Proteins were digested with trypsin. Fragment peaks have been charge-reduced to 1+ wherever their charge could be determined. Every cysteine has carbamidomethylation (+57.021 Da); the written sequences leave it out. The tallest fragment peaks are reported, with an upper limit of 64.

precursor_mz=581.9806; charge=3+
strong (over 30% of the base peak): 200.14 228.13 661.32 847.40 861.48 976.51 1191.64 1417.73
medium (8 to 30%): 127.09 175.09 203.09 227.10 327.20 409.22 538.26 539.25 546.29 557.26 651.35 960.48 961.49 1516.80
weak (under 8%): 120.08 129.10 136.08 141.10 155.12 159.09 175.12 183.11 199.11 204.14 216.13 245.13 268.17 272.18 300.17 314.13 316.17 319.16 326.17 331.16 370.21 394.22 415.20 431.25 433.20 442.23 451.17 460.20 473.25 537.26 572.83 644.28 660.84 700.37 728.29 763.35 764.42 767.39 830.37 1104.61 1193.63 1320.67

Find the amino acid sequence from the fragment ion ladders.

The neutral mass calculated from the precursor m/z 581.9806 and charge 3+ is 1742.920 Da.

y series, read from the C-terminus, beginning at water plus a proton (19.018):
y1 175.12: +156.10 = R
y3 409.22: +234.10 = a gap that could be A + Y, or F + S, or H + P
y4 538.26: +129.04 = E
y5 651.35: +113.09 = L/I
y7 861.48: +210.13 = a gap that could be L/I + P
y8 976.51: +115.03 = D
y9 1104.61: +128.10 = K
y10 1191.64: +87.03 = S
y11 1320.67: +129.03 = E
y12 1417.73: +97.06 = P
y13 1516.80: +99.07 = V
Final y -> MH+: 227.13 = a gap that could be A + R, or L/I + N, or Q + V

b series, read from the N-terminus, starting from a proton (1.007):
b2 228.13: +227.12 = a gap that could be A + R, or L/I + N, or Q + V
b3 327.20: +99.07 = V

Result: [227.12]VPESKD[210.13]LE[234.10]R, incomplete where a mass is shown. L is written for L/I.

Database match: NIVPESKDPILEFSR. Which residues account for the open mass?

227.12: NI, 227.127 by calculation
210.13: PI, 210.137 by calculation
234.10: FS, 234.100 by calculation
Whole peptide: calculated 1742.920 Da, measured 1742.920.

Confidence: secure, 99%
Ion assignments: 861.48 -> y7, 1417.73 -> y12, 200.14 -> a2, 976.51 -> y8, 228.13 -> b2, 1191.64 -> y10, 1516.80 -> y13, 651.35 -> y5, 557.26 -> PESKD internal, 327.20 -> b3, 227.10 -> PE internal, 538.26 -> y4, 409.22 -> y3, 120.08 -> imm(F), 216.13 -> SK internal, 314.13 -> PES internal, 1104.61 -> y9, 1320.67 -> y11, 199.11 -> PE-CO internal, 700.37 -> y12-H2O²⁺, 473.25 -> y12³⁺, 331.16 -> SKD internal, 175.12 -> y1, 660.84 -> y11²⁺, 326.17 -> y5²⁺, 431.25 -> y7²⁺, 442.23 -> b8²⁺, 460.20 -> ESKD internal